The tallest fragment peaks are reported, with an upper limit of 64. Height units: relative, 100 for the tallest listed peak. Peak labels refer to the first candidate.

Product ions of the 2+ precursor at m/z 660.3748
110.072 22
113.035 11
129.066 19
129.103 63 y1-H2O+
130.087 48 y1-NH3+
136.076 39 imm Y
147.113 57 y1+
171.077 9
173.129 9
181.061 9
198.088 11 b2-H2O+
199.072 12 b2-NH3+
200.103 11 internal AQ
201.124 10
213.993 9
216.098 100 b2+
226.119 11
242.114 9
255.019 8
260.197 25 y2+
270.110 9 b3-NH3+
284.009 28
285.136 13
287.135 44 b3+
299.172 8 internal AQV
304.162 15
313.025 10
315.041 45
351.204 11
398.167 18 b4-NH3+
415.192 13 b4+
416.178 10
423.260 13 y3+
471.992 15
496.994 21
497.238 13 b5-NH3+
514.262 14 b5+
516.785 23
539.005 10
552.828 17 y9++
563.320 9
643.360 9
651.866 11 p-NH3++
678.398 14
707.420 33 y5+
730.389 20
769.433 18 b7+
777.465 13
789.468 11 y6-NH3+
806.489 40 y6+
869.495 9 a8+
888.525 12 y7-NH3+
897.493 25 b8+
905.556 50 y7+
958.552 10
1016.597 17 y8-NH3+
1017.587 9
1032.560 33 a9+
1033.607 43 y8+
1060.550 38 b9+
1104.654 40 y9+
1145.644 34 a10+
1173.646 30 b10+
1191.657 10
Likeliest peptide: TNAQVVRQYLK (secure)
PTMs: none; Chemical formula: C58H98N18O17; Error: -0.5 ppm; Order not shown by the fragments: T1-N2

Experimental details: Sample origin: Homo sapiens. The proteins had been digested by trypsin. Dissociation method: HCD.